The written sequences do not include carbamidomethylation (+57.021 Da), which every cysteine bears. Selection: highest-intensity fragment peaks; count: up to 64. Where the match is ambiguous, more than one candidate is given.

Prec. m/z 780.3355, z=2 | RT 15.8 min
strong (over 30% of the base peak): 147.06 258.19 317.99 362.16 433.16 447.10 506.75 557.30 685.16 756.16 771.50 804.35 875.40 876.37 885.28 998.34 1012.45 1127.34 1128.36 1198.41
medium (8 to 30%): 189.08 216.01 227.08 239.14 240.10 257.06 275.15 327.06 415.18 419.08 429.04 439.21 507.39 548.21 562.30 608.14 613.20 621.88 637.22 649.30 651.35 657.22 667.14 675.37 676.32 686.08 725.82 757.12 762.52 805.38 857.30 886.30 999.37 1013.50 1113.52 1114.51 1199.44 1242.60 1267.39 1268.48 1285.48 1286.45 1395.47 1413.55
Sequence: (+27.99)-CEETHAELEASQK
Estimated probability: 90%
Mods: formylation on the N-terminus
Precursor error: -0.3 ppm
Intensity explained: 87%
Order not fixed by the main ion series: none
Fragment matches: 1127.34 b9, 885.28 b7, 875.40 y8, 771.50 p-H2O 2+, 685.16 b5, 433.16 y4, 998.34 b8, 1012.45 y9, 756.16 b6, 804.35 y7, 1198.41 b10, 362.16 y3, 147.06 y1, 557.30 y10 2+, 317.99 b2, 447.10 b3, 1128.36 b9 iso1, 876.37 y8 iso1, 506.75 y9 2+, 886.30 b7 iso1, 548.21 b4, 667.14 b5-H2O, 562.30 y5, 1113.52 y10, 1267.39 b11-H2O, 675.37 y6, 1013.50 y9 iso1, 999.37 b8 iso1, 1199.44 b10 iso1, 657.22 a5, 1285.48 b11, 257.06 y2-H2O, 757.12 b6 iso1, 275.15 y2, 189.08 b1, 686.08 b5 iso1, 805.38 y7 iso1, 1114.51 y10 iso1, 857.30 a7 or y8-H2O, 1286.45 b11 iso1, 1268.48 b11-H2O iso1, 1395.47 b12-H2O, 419.08 a3, 1242.60 y11, 1413.55 b12, 415.18 y4-H2O, 676.32 y6 iso1, 621.88 y11 2+, 429.04 b3-H2O

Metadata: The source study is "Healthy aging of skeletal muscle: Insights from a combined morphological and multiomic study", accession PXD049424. Sample organism: Homo sapiens. Conditions of this sample: material: skeletal muscle biopsy; clinical group: healthy (no neuromuscular disorder); extract: whole tissue protein lysate, tryptic digest. The sample was digested using trypsin. Instrument used: Orbitrap Fusion Lumos. Fragmentation used: HCD. Fragments were measured at unit resolution, so match them within 0.5 m/z.